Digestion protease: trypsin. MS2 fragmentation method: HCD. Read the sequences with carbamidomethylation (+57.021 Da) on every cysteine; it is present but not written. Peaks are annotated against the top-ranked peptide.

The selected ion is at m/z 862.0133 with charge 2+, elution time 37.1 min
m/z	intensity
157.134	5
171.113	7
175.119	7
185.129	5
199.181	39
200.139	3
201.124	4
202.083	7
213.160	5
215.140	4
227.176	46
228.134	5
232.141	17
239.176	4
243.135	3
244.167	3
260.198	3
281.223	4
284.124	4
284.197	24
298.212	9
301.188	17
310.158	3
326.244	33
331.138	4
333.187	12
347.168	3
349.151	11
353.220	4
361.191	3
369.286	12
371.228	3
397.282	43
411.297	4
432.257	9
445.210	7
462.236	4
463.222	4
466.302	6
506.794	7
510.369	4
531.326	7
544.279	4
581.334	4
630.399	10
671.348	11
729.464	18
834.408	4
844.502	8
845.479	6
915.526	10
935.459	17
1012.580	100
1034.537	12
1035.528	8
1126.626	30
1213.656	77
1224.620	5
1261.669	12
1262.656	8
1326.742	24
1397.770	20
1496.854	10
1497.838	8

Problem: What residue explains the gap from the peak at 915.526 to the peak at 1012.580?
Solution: Peak-to-peak difference 97.054; matches proline (P), residue mass 97.053.

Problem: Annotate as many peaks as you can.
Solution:
- y10, 1012.58
- y12, 1213.66
- b2, 227.18
- b4, 397.28
- a2, 199.18
- b3, 326.24
- y11, 1126.63
- y13, 1326.74
- int IVA, 284.20
- y14, 1397.77
- y7, 729.46
- a4, 369.29
- y3, 333.19
- y6, 630.40
- y15, 1496.85
- y9, 915.53
- int VVV, 298.21
- y4, 432.26
- int SN, 202.08
- y1, 175.12
- int VA, 171.11
- y5, 531.33
- y10^2, 506.79
- int IV, 213.16
- int AI, 185.13
- int AI-CO, 157.13
- b5, 510.37
- int PAD, 284.12
- int PADVVV, 581.33
- int IS, 201.12
- int VAIS, 371.23

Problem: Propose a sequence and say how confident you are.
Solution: {"IIVAISNPADVVVVSAR": 0.99}

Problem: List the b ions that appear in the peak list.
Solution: b2, b3, b4 and b5.